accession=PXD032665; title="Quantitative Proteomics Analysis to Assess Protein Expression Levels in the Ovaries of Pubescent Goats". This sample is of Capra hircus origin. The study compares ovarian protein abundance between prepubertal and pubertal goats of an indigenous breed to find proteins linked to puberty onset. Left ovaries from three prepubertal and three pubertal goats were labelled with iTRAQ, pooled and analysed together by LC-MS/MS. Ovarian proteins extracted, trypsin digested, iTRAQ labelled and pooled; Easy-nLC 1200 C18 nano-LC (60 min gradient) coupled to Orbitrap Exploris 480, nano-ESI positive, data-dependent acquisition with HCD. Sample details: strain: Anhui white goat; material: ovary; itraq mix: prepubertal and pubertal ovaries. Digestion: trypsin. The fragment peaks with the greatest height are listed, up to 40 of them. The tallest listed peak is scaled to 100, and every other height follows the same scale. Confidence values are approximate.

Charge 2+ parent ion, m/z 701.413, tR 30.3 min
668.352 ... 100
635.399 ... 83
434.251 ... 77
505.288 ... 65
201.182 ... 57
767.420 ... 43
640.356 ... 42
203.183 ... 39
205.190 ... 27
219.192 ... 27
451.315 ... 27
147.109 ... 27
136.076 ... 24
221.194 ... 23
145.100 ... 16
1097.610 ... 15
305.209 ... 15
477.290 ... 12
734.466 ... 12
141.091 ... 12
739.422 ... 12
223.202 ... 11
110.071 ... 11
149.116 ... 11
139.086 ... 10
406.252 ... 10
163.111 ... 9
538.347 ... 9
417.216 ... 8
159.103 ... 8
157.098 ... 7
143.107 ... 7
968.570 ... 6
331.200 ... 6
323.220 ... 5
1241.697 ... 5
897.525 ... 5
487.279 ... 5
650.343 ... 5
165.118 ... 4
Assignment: [+304.2054]-EAYVPSK[+304.2054]
ID confidence: 99%
Molecular formula: C50[13C]14H104N14[15N]2O18
Bonds covered: 6 of 6
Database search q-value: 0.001
Order not shown by the fragments: none
Marked peaks:
136.076	imm. Y
305.209	tag ion
434.251	b1
451.315	y1
477.290	a2
487.279	b2-H2O
505.288	b2
538.347	y2
635.399	y3
640.356	a3
650.343	b3-H2O
668.352	b3
734.466	y4
739.422	a4
767.420	b4
897.525	y5
968.570	y6